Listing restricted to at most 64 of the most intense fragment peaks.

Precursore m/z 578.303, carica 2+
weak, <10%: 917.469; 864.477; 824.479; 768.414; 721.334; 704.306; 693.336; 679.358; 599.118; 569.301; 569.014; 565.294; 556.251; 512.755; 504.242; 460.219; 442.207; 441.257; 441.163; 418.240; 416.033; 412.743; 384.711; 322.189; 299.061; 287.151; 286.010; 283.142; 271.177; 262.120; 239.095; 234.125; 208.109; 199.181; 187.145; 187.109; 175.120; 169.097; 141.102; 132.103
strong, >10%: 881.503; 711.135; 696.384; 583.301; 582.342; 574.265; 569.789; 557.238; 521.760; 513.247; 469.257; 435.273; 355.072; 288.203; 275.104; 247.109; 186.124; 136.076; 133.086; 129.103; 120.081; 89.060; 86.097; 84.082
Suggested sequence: [-17.0265]-QYGKNFFRI (confidence 99%)
Formula: C56H78N14O13; Calculated monoisotopic mass: 1154.5873 Da; Backbone bonds with an ion: 7 of 8; Protein: Arginine-glutamic acid dipeptide repeats protein (RERE, Q9P2R6); Position in protein: 410-418; Neutral mass: 1154.591 Da; Order not shown by the fragments: Q1-Y2
Peak identities: 132.10 is y1, 288.20 is y2, 435.27 is y3, 582.34 is y4, 696.38 is y5, 824.48 is y6, 412.74 is y6++, 881.50 is y7, 441.26 is y7++, 275.10 is b2, 460.22 is b4, 574.27 is b5, 721.33 is b6, 512.76 is b8++, 271.18 is y2-NH3, 679.36 is y5-NH3, 864.48 is y7-NH3, 442.21 is b4-H2O, 556.25 is b5-H2O, 557.24 is b5-NH3, 704.31 is b6-NH3, 504.24 is b8-NH3++, 247.11 is a2, 693.34 is a6, 569.30 is precursor-H2O++, 569.79 is precursor-NH3++, 186.12 is internal GK, 234.13 is internal NF-CO, 262.12 is internal NF, 565.29 is internal NFFR, 84.08 is immonium K-NH3, 86.10 is immonium L/I, 120.08 is immonium F, 136.08 is immonium Y

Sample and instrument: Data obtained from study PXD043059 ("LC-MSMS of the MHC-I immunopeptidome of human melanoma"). Material from Homo sapiens was analysed. Experimental condition: extract: MHC class I immunoprecipitated peptides. These are peptides measured without any protease digest. Mass spectrometer used: orbitrap.